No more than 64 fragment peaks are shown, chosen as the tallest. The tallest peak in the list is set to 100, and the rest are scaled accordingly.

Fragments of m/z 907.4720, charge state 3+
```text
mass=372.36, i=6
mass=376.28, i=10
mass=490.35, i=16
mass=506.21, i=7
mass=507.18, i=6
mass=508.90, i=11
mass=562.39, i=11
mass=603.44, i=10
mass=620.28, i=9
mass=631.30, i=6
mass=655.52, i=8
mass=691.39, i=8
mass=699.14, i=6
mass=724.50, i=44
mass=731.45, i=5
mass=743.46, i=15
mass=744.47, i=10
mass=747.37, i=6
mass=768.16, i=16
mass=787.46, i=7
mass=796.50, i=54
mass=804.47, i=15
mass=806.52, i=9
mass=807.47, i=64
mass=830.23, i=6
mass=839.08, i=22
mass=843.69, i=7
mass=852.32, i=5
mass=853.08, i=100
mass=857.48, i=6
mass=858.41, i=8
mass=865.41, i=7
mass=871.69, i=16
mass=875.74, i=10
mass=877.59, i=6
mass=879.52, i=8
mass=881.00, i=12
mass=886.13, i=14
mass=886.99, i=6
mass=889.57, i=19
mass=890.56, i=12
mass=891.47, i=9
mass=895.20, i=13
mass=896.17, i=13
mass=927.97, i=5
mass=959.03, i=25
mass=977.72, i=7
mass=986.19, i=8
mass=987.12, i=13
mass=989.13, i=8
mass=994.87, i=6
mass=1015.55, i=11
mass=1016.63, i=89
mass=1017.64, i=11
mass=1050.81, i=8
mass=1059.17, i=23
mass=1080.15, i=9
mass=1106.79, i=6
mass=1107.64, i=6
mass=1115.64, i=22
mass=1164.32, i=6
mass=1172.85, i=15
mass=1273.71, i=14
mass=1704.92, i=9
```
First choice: (tmt)-YRPASEEAQADSGIPDLESVK(tmt), probability 0.99
Modifications: a TMT 6/10/11-plex tag on the N-terminus and a TMT 6/10/11-plex tag on K21; Precursor mass error: -4.7 ppm; Backbone bonds with an ion: 9 of 20; Protein's organism: Rattus norvegicus; Observed mass: 2719.394 Da; Residues whose order the peaks leave open: Y1-E7, A8-Q9, A10-D11, P15-L17, S19-V20
Peaks accounted for: [(376.28, "y1+ +K(tmt)"), (562.39, "y3+ +SV"), (691.39, "y4+ +E"), (1016.63, "y7+ +PDL"), (508.90, "y7++"), (1273.71, "y10+ +SGI"), (830.23, "y14++"), (631.30, "b9++"), (724.50, "b11++ +AD"), (768.16, "b12++ +S"), (796.50, "b13++ +G"), (1704.92, "b14+ +I"), (853.08, "b14++"), (1015.55, "b17++ +PDL"), (1080.15, "b18++ +E"), (804.47, "y5+ or b5+"), (959.03, "y16++ or b16++"), (1017.64, "y7+ M+1")]

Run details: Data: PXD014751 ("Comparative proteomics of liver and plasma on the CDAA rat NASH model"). The sample is from Rattus norvegicus. Sample details: strain: Han Wistar (RjHan:WI); time: 12 weeks on diet; diet: CDAA and CSAA animals mixed in one TMT plex. The protease here was trypsin. MS instrument: Orbitrap Fusion Lumos | fragmentation: CID. Expect fragment mass errors of up to 0.5 m/z.